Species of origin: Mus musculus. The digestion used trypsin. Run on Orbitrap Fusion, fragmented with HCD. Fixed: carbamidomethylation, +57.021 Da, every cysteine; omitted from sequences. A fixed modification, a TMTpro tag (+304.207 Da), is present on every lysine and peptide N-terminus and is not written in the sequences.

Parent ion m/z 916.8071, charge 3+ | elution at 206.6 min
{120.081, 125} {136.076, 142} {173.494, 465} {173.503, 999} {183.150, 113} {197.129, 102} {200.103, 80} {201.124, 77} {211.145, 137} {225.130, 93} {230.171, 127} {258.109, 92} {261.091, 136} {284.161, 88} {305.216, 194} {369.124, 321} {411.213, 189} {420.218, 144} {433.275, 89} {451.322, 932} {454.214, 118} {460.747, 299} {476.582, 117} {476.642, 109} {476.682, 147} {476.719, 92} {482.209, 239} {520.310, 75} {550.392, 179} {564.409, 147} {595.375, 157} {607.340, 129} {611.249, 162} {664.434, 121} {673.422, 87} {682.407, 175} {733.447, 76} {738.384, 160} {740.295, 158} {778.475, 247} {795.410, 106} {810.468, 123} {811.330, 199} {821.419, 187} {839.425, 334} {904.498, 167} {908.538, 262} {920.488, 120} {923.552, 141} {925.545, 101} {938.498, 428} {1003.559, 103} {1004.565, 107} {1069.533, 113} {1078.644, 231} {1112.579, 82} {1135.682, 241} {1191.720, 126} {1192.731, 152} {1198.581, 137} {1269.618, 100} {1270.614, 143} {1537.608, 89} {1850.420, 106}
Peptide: QSSMTVMEAQESPLFNNVK (confidence 99%)
Monoisotopic mass: 2747.4119 Da | Error: -4.5 ppm | Share of listed intensity explained: 36% | Bonds covered: 15 of 18 | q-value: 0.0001 | Protein match: Vacuolar protein-sorting-associated protein 25 (Vps25, Q9CQ80) | Position in protein: 46-64 | Species: Mus musculus
Fragment matches:
y1+	451.322
b6+	938.498
b5+	839.425
y4+	778.475
y7+	1135.682
tag ion	305.216
b5-H2O+	821.419
y2+	550.392
b4+	738.384
b9+ iso1	1270.614
b8+	1198.581
b3+	607.340
F immonium	120.081
y3+	664.434
b6-H2O+	920.488
b7+	1069.533
y5+	925.545
b9+	1269.618
b1+	433.275
b2+	520.310